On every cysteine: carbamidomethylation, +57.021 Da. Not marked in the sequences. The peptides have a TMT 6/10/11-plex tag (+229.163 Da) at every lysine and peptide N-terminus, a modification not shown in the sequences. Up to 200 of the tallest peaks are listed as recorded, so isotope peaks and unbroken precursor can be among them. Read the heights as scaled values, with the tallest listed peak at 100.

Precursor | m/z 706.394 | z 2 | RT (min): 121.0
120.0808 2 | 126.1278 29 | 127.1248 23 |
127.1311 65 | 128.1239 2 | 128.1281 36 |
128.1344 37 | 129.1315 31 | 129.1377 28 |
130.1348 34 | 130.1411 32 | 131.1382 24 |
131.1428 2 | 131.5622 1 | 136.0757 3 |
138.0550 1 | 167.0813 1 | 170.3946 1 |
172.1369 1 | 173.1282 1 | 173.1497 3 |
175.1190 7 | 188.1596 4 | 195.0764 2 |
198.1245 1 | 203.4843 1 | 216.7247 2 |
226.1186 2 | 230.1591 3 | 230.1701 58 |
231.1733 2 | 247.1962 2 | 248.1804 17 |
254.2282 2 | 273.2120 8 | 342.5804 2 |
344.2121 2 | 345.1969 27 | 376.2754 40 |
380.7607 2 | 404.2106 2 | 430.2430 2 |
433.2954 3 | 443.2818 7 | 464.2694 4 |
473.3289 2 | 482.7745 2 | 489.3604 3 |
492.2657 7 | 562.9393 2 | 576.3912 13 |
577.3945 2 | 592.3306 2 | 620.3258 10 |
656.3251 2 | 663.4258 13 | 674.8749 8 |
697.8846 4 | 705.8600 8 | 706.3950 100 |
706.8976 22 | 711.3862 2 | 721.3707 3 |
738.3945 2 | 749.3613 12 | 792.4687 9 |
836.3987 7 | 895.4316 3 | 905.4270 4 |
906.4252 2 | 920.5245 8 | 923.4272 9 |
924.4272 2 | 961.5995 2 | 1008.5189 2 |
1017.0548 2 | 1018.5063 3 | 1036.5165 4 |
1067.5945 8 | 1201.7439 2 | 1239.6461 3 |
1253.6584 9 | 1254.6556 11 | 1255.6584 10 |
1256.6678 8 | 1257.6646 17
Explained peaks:
120.0808: imm. F
126.1278: reporter ion
127.1248: reporter ion
127.1311: reporter ion
128.1239: reporter ion
128.1281: reporter ion
128.1344: reporter ion
129.1315: reporter ion
129.1377: reporter ion
130.1348: reporter ion
130.1411: reporter ion
131.1382: reporter ion
131.1428: reporter ion
230.1701: intact tag
231.1733: intact tag 13C
345.1969: b(1)
376.2754: y(1)
464.2694: a(2)
489.3604: y(2)
492.2657: b(2)
576.3912: y(3)
577.3945: y(3) 13C
592.3306: a(3)
620.3258: b(3)
663.4258: y(4)
697.8846: prec-NH3^2
706.3950: prec^2
706.8976: prec^2 13C
721.3707: a(4)
749.3613: b(4)
792.4687: y(5)
836.3987: b(5)
895.4316: a(6)
905.4270: b(6)-H2O
906.4252: b(6)-H2O 13C
920.5245: y(6)
923.4272: b(6)
924.4272: b(6) 13C
1008.5189: a(7)
1018.5063: b(7)-H2O
1036.5165: b(7)
1067.5945: y(7)
Leading candidate: DFQESSIK 0.99
Modifications: only the fixed ones; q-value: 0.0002; Protein match: BRCA1-A complex subunit RAP80 (UIMC1, Q96RL1); Position in protein: 375-382; Protein's organism: Homo sapiens; Precursor neutral mass: 1410.773 Da; Residues the ladder does not order: none

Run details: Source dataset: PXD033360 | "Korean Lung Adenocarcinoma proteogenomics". Sample from Homo sapiens. Sample details: material: lung tissue; clinical group: never-smoker lung adenocarcinoma without EGFR or ALK alteration; extract: tryptic peptides, high-pH reversed-phase fraction, global proteome; fraction: 10. Cleavage enzyme: trypsin. MS instrument: Q Exactive | fragmentation: HCD.